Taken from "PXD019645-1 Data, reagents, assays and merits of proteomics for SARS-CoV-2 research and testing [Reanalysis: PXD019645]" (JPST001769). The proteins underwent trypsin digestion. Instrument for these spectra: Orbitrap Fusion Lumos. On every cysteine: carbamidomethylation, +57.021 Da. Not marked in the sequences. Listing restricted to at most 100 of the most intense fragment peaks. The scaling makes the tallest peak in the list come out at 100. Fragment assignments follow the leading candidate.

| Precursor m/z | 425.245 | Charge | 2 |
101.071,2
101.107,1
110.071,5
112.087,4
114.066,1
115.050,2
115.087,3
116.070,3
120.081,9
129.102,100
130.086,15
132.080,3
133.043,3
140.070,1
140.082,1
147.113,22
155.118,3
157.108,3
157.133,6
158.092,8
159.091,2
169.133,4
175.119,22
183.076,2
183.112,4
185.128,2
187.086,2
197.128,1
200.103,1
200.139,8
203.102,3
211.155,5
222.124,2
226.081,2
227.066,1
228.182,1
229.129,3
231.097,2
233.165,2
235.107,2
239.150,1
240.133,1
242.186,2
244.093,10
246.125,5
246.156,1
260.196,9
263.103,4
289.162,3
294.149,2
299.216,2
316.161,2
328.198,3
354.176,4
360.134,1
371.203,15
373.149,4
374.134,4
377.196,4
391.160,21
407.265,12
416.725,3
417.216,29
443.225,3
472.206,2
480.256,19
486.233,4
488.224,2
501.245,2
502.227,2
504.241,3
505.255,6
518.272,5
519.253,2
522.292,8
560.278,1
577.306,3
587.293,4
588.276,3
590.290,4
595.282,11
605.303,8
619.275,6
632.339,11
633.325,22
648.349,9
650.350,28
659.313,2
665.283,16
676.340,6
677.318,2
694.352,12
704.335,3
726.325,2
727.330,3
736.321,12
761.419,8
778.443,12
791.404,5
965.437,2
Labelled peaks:
* 147.11 = y1 +K
* 260.20 = y2 +L
* 407.27 = y3 +F
* 522.29 = y4 +D
* 650.35 = y5 +Q
* 778.44 = y6 +K
* 200.14 = b2 +AK
* 328.20 = b3 +Q
* 443.23 = b4 +D
* 590.29 = b5 +F
* 129.10 = y1-H2O
* 130.09 = y1-NH3
* 242.19 = y2-H2O
* 632.34 = y5-H2O
* 633.33 = y5-NH3
* 761.42 = y6-NH3
* 183.11 = b2-NH3
* 391.16 = int(QDF)
* 504.24 = int(QDFL)
* 519.25 = int(KQDF)
* 101.07 = imm(Q)
* 101.11 = imm(K)
* 120.08 = imm(F)
Top candidate: AKQDFLK - 99%
Explained intensity: 47%
Bonds covered: 6 of 6
Observed mass: 848.475 Da